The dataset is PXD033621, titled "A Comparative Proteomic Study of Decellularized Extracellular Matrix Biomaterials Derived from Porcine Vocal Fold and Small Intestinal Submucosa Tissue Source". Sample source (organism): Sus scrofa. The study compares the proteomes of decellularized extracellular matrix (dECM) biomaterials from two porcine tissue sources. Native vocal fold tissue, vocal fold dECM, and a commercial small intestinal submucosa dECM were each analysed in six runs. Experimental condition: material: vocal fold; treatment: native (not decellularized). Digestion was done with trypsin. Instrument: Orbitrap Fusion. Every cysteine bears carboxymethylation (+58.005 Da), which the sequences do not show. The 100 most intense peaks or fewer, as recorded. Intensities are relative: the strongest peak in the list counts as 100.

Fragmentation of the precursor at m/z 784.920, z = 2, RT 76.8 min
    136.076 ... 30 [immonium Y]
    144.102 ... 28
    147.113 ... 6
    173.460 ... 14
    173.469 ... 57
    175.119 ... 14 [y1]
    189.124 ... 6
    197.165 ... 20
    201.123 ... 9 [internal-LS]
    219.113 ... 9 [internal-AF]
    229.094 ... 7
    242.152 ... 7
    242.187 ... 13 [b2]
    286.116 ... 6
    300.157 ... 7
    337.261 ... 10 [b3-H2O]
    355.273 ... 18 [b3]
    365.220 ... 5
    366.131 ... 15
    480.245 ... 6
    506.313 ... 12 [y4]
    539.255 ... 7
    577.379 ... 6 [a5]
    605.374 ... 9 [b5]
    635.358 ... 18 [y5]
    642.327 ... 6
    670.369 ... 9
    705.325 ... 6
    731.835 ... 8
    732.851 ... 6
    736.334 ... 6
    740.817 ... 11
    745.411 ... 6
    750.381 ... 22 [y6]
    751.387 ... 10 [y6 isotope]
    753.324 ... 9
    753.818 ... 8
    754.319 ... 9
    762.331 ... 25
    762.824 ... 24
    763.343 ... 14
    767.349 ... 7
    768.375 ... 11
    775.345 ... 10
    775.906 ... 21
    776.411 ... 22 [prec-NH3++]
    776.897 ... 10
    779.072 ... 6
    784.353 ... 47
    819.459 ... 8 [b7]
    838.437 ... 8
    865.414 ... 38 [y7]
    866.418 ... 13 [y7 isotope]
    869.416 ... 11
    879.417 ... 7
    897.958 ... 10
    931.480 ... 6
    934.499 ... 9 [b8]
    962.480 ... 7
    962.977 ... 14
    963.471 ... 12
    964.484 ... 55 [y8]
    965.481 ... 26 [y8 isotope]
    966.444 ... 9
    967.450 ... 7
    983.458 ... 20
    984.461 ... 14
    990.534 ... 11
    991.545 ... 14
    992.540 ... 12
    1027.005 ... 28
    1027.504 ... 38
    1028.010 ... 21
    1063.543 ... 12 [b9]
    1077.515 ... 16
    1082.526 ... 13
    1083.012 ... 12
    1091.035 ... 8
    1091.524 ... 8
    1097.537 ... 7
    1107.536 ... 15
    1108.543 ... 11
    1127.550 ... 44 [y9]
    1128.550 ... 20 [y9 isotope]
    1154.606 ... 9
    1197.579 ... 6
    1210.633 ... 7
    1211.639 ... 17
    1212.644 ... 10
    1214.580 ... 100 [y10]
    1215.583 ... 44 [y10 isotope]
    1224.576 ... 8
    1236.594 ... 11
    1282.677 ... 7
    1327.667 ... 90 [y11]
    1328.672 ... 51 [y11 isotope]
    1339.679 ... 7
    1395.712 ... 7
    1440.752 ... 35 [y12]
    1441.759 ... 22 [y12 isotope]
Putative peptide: KLLSYVDDEAFIR (99%)
Modified residues: none; Molecular formula: C72H113N17O22; Calculated mass: 1567.8246 Da; Matched intensity: 47%; Measured neutral mass: 1567.825 Da; Order taken from the database: A10-I12